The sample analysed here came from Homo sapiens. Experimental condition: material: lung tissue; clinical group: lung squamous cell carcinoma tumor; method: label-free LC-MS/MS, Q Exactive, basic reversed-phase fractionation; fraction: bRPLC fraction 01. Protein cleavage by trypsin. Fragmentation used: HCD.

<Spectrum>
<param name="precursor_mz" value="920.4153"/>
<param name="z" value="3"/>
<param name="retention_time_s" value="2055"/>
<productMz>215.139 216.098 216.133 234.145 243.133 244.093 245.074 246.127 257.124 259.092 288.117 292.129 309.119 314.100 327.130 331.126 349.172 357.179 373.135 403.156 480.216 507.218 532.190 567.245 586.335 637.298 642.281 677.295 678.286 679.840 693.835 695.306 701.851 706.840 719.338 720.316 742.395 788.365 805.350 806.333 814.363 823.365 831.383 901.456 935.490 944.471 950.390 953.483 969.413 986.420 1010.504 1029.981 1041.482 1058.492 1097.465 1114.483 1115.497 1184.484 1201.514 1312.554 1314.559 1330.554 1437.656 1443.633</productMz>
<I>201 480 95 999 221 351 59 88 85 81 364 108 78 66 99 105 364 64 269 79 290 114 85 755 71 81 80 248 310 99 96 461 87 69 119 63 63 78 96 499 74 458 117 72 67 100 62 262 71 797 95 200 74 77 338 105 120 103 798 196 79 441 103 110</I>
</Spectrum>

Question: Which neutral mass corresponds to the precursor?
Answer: Result 2758.224 Da; calc: (m/z − 1.00728) × 3.

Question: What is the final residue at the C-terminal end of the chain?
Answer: Lysine [K].

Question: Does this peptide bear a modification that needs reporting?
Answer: Yes, namely carbamylation on the N-terminus.

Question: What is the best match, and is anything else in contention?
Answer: [Carbamyl]-TGEEDKKINEELESQYQQSMDSK
Chance of being right: 90%
Other possibilities: -

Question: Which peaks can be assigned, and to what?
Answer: y2 = 234.145 | y3 = 349.172 | y4 = 480.216 | y5 = 567.245 | y6 = 695.306 | y7 = 823.365 | y8 = 986.420 | y9 = 1114.483 | y10 = 1201.514 | y11 = 1330.554 | y12 = 1443.633 | b3 = 331.126 | b7 = 831.383 | b8 = 944.471 | y2-H2O = 216.133 | y6-H2O = 677.295 | y6-NH3 = 678.286 | y7-H2O = 805.350 | y7-NH3 = 806.333 | y8-NH3 = 969.413 | y9-NH3 = 1097.465 | y10-NH3 = 1184.484 | y11-H2O = 1312.554 | b7-NH3 = 814.363 | b9-NH3 = 1041.482 | b12-NH3++ = 706.840 | EL-CO internal = 215.139 | SQ internal = 216.098 | EL internal = 243.133 | NE internal = 244.093 | ED internal = 245.074 | QQ internal = 257.124 | EE internal = 259.092 | QY internal = 292.129 | INE internal = 357.179 | NEE internal = 373.135 | SQYQ internal = 507.218

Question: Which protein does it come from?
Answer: Small acidic protein (SMAP, O00193), residues 69 to 91.

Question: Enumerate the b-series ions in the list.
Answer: b3, b7 and b8.